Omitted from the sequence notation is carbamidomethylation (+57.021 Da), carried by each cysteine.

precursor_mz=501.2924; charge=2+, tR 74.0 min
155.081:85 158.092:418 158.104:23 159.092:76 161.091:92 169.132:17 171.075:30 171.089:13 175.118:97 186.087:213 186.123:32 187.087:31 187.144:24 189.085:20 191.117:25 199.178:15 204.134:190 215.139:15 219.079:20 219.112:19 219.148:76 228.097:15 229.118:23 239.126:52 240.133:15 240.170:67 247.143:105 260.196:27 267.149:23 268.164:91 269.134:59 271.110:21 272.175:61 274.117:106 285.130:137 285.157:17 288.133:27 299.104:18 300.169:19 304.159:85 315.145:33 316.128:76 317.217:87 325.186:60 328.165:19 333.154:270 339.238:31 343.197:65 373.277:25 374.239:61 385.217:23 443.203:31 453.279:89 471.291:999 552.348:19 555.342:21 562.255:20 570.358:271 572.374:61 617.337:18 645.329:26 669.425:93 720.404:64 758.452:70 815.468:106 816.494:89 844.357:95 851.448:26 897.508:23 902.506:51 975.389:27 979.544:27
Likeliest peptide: NAFVVPGIGK
Chance of being right: 0.99
Molecular formula: C47H76N12O12; Precursor mass error: -0.3 ppm; Share of listed intensity explained: 60%; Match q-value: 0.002
Marked peaks:
- 155.081: internal-PG
- 158.092: a2+
- 186.087: b2+
- 186.123: y2-H2O+
- 191.117: internal-AF-CO
- 204.134: y2+
- 219.112: internal-AF
- 219.148: internal-FV-CO
- 247.143: internal-FV
- 268.164: internal-PGI
- 315.145: b3-H2O+
- 316.128: b3-NH3+
- 317.217: y3+
- 325.186: internal-PGIG
- 333.154: b3+
- 374.239: y4+
- 471.291: y5+
- 570.358: y6+
- 669.425: y7+
- 816.494: y8+

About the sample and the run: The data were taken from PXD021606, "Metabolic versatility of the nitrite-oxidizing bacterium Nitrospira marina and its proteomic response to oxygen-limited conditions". Biological source: Nitrospira marina Nb-295. Experimental condition: strain: Nb-295; material: cells. The peptides result from digestion with trypsin. Acquired on Q Exactive.